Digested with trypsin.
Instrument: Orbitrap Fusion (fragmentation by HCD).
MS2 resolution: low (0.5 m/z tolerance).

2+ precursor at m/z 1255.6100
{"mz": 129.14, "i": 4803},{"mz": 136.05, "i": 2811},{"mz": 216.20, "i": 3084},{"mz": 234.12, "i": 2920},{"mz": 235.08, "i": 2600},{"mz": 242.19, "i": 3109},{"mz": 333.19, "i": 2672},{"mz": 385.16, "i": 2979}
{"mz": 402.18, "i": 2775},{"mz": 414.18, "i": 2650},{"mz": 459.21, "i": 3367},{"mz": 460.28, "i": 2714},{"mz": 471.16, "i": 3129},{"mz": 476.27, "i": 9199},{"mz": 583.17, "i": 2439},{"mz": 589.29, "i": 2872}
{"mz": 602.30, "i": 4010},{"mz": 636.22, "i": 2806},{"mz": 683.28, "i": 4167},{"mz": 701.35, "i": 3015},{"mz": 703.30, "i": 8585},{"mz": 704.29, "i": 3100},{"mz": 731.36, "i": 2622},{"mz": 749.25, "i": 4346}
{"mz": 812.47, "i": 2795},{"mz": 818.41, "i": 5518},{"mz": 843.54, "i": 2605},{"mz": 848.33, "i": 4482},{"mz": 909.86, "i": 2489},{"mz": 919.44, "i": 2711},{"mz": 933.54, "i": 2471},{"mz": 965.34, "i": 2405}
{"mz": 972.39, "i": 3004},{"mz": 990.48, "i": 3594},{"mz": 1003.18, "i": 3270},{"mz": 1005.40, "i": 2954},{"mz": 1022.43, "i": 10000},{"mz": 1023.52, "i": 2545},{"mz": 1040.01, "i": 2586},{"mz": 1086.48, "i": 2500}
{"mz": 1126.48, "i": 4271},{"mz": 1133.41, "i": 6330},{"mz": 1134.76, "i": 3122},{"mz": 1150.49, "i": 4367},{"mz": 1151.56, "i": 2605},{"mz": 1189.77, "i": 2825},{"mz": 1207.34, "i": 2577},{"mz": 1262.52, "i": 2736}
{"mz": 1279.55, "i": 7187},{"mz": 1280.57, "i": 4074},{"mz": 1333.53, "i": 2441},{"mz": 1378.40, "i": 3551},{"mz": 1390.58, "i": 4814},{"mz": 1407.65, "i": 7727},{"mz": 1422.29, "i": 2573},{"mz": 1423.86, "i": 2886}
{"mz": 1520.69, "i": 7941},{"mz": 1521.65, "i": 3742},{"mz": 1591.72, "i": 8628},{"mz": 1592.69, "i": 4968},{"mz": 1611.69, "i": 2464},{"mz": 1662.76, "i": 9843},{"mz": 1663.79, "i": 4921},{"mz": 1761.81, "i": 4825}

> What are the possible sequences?
FSSQGEIVAALQEQGFDNINQSK (0.99)

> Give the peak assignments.
| m/z | ion |
|---|---|
| 129.14 | y1-H2O |
| 234.12 | y2 |
| 235.08 | b2 |
| 459.21 | y4-NH3 |
| 476.27 | y4 |
| 589.29 | y5 |
| 636.22 | b6 |
| 703.30 | y6 |
| 704.29 | y6 isotope |
| 731.36 | b7-H2O |
| 749.25 | b7 |
| 818.41 | y7 |
| 848.33 | b8 |
| 919.44 | b9 |
| 965.34 | y8 |
| 972.39 | b10-H2O |
| 990.48 | b10 |
| 1005.40 | y9-NH3 |
| 1022.43 | y9 |
| 1023.52 | y9 isotope |
| 1086.48 | b11-NH3 |
| 1150.49 | y10 |
| 1151.56 | y10 isotope |
| 1262.52 | y11-NH3 |
| 1279.55 | y11 |
| 1280.57 | y11 isotope |
| 1407.65 | y12 |
| 1520.69 | y13 |
| 1521.65 | y13 isotope |
| 1591.72 | y14 |
| 1592.69 | y14 isotope |
| 1662.76 | y15 |
| 1663.79 | y15 isotope |
| 1761.81 | y16 |

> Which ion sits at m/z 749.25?
For m/z 749.25, the assignment is b7: the first 7 residues (FSSQGEI), charge 1+.